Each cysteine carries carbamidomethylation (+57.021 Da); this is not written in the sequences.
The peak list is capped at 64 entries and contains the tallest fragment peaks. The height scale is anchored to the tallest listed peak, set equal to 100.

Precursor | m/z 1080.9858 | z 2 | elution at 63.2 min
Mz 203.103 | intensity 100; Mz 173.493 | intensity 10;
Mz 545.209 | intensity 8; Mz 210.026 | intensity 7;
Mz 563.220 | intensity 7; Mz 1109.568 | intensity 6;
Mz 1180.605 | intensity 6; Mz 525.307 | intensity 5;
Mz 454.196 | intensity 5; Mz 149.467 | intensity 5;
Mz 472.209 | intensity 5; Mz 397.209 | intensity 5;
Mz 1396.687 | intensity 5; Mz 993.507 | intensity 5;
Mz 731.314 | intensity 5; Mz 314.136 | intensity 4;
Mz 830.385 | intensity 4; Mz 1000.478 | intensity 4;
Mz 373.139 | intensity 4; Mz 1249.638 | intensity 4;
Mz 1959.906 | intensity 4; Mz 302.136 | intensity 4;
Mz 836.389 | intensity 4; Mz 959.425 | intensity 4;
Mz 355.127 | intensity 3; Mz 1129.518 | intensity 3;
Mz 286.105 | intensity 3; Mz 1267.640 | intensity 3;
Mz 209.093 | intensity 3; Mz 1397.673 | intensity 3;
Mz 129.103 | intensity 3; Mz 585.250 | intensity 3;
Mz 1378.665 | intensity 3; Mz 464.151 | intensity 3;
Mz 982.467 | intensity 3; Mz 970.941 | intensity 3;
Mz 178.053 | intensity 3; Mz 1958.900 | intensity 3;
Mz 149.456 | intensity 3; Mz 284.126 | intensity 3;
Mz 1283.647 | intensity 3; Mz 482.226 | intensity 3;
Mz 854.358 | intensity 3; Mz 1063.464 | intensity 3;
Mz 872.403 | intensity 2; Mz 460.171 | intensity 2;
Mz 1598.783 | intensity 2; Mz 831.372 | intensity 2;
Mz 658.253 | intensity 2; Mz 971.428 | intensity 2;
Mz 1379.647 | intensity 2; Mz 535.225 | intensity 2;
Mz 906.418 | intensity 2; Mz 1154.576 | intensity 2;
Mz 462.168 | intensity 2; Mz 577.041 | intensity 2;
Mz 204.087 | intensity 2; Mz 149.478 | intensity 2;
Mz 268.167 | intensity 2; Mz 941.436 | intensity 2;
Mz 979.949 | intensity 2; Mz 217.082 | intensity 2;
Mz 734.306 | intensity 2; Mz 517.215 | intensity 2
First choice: VSDCTPAVEKPVSDADASEPS
Conf.: 90%
PTMs: only the fixed ones
Mass error: +1.9 ppm
Cleavages seen: 9 of 20
Observed mass: 2159.957 Da
Residues the ladder does not order: V1-D3, P6-A7, K10-V12, S13-D16, A17-E19, P20-S21
Assigned peaks: 203.103 is y2 | 268.167 is internal PAV | 284.126 is b3-H2O | 302.136 is b3 | 314.136 is y3-H2O | 373.139 is internal DADA | 462.168 is b4 | 464.151 is internal SDCT | 472.209 is y5-H2O | 525.307 is internal PAVEK | 535.225 is a5 | 545.209 is b5-H2O | 563.220 is b5 | 731.314 is b7 | 830.385 is b8 | 836.389 is b16 2+ | 906.418 is b18-H2O 2+ | 959.425 is b9 | 970.941 is b19-H2O 2+ | 971.428 is b19-NH3 2+ | 979.949 is b19 2+ | 1283.647 is b12 | 1598.783 is y16 | 1958.900 is b19 | 1959.906 is b19 13C

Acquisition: Derived from Mus musculus. Digestion was done with trypsin. Acquisition details: instrument Orbitrap Fusion Lumos, fragmentation HCD.